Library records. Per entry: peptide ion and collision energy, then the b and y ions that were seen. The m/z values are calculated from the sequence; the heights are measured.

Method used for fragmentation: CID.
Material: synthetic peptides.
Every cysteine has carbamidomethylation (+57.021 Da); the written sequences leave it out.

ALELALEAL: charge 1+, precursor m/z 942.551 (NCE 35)
427.255 2 b4
498.292 8 b5
611.376 15 b6
629.387 3 y6
740.419 45 b7
758.429 1 y7
811.456 100 b8

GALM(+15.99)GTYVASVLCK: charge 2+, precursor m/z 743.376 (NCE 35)
242.150 7 b3
307.143 20 y2
389.185 25 b4
420.228 43 y3
446.207 9 b5
470.252 7 y8++
519.296 30 y4
520.776 7 y9++
547.254 14 b6
549.287 5 y10++
606.328 75 y5
622.804 52 y11++
677.365 100 y6
679.346 98 y12++
710.318 30 b7
714.865 27 y13++
776.433 82 y7
809.386 39 b8
880.423 41 b9
939.497 70 y8
967.455 14 b10
1040.544 23 y9
1066.524 18 b11
1097.566 77 y10
1179.608 16 b12
1244.601 14 y11
1339.638 18 b13
1357.685 5 y12

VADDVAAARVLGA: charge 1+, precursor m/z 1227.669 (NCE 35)
515.330 2 y5
586.367 2 y6
642.309 2 b7
657.404 2 y7
713.346 2 b8
728.441 3 y8
827.510 100 y9
869.448 9 b9
942.537 83 y10
968.516 3 b10
1057.564 7 y11
1081.600 3 b11
1138.621 7 b12

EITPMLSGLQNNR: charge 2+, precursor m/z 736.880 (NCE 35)
289.162 1 y2
344.182 3 b3
403.205 6 y3
531.263 10 y4
565.293 100 y10++
572.275 2 b5
615.817 52 y11++
644.347 3 y5
685.359 8 b6
701.369 20 y6
772.391 4 b7
788.401 37 y7
829.412 1 b8
901.485 13 y8
942.496 4 b9
1032.526 2 y9
1070.555 3 b10
1129.578 30 y10
1230.626 5 y11

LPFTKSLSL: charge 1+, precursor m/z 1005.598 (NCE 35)
358.213 4 b3
459.260 11 b4
547.345 12 y5
587.355 41 b5
648.393 28 y6
674.387 22 b6
787.471 100 b7
795.461 11 y7
874.503 92 b8
892.514 21 y8

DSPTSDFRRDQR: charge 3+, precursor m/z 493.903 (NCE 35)
175.119 6 y1
203.066 4 b2
303.178 77 y2
401.167 8 b4
439.241 48 y6++
488.199 8 b5
531.752 33 b9++
540.271 6 y8++
589.265 100 b10++
590.794 19 y9++
603.226 2 b6
639.321 35 y10++
653.295 2 b11++

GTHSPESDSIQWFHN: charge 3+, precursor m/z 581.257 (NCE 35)
270.120 14 y2
296.135 1 b3
302.137 6 y4++
348.651 2 b7++
366.167 22 y5++
383.167 2 b4
406.164 6 b8++
417.188 40 y3
422.709 14 y6++
449.680 12 b9++
466.225 8 y7++
480.220 4 b5
506.223 95 b10++
523.738 6 y8++
567.254 5 y9++
570.252 51 b11++
603.267 80 y4
609.263 9 b6
631.775 4 y10++
663.291 52 b12++
680.302 2 y11++
696.295 4 b7
723.818 3 y12++
731.326 100 y5
736.826 37 b13++
792.347 1 y13++
805.355 28 b14++
811.322 8 b8
842.871 2 y14++
844.410 6 y6
898.354 14 b9
931.442 8 y7
1011.438 12 b10
1139.496 2 b11

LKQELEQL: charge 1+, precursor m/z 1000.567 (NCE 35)
370.245 6 b3
389.203 3 y3
499.287 15 b4
502.287 3 y4
612.372 35 b5
631.330 4 y5
741.414 83 b6
759.388 17 y6
869.473 100 b7
887.483 18 y7

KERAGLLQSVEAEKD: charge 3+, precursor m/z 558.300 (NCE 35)
258.145 4 b2
262.140 17 y2
296.135 1 y5++
328.198 5 b6++
384.740 37 b7++
389.185 3 y7++
391.182 9 y3
414.246 3 b3
448.769 67 b8++
453.214 5 y8++
462.219 32 y4
485.283 4 b4
492.285 29 b9++
509.756 5 y9++
541.819 46 b10++
542.305 21 b5
591.262 48 y5
606.341 19 b11++
630.328 2 y12++
641.859 33 b12++
655.389 16 b6
690.330 31 y6
706.381 100 b13++
708.378 13 y13++
768.473 24 b7
770.428 32 b14++
772.899 25 y14++
777.362 78 y7
896.531 10 b8
905.421 17 y8
983.563 2 b9
1018.505 1 y9

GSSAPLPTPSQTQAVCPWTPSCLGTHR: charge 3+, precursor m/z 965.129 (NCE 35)
464.227 1 y8++
513.267 3 b6
514.751 2 y9++
656.317 6 y11++
711.367 2 b8
736.332 6 y12++
821.385 1 y14++
830.394 1 y7
885.414 1 y15++
927.447 7 y8
935.938 1 y16++
999.967 1 y17++
1028.494 2 y9
1092.010 20 y19++
1142.534 3 y20++
1191.060 100 y21++
1247.602 3 y22++
1296.128 95 y23++
1311.626 4 y11
1422.722 2 b15
1471.657 2 y12
1582.753 2 b16

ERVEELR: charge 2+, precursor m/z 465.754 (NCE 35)
175.119 17 y1
286.151 4 b2
288.203 100 y2
322.156 1 b5++
385.219 3 b3
401.233 72 y6++
417.246 12 y3
514.262 17 b4
546.288 6 y4
643.305 82 b5
645.357 11 y5
756.389 10 b6

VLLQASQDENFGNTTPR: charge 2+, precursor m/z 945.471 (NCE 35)
272.172 23 y2
326.244 4 b3
373.219 47 y3
454.302 13 b4
474.267 27 y4
525.340 23 b5
588.310 27 y5
612.372 11 b6
645.331 100 y6
683.305 3 y12++
718.824 5 y13++
740.430 23 b7
782.853 42 y14++
792.400 51 y7
839.395 83 y15++
855.457 26 b8
895.937 4 y16++
906.443 50 y8
984.500 16 b9
1035.485 33 y9
1098.543 30 b10
1150.512 62 y10
1245.611 51 b11
1278.571 30 y11
1302.632 14 b12
1365.603 87 y12
1416.675 16 b13
1436.640 45 y13
1517.723 36 b14
1564.699 8 y14
1618.771 34 b15
1677.783 1 y15
1715.823 1 b16

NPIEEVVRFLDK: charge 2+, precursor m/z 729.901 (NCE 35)
262.140 29 y2
325.187 29 b3
375.224 8 y3
438.769 2 y7++
454.230 19 b4
469.259 21 b8++
503.290 2 y8++
522.292 40 y4
542.793 8 b9++
567.811 8 y9++
583.272 25 b5
599.335 10 b10++
624.353 50 y10++
656.848 19 b11++
672.880 100 y11++
678.393 52 y5
682.341 31 b6
777.462 44 y6
781.409 8 b7
876.530 33 y7
937.510 48 b8
1005.573 54 y8
1084.579 29 b9
1134.615 77 y9
1197.663 60 b10
1247.699 15 y10
1312.690 58 b11

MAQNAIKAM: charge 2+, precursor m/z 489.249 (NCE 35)
150.058 26 y1
203.085 13 b2
221.095 43 y2
267.159 1 y5++
324.181 11 y6++
331.143 20 b3
349.190 100 y3
379.205 42 b7++
388.210 56 y7++
414.723 73 b8++
423.729 14 y8++
445.186 21 b4
462.274 75 y4
516.224 40 b5
533.312 20 y5
629.308 76 b6
647.354 46 y6
757.403 35 b7
775.413 24 y7
828.440 74 b8
846.450 13 y8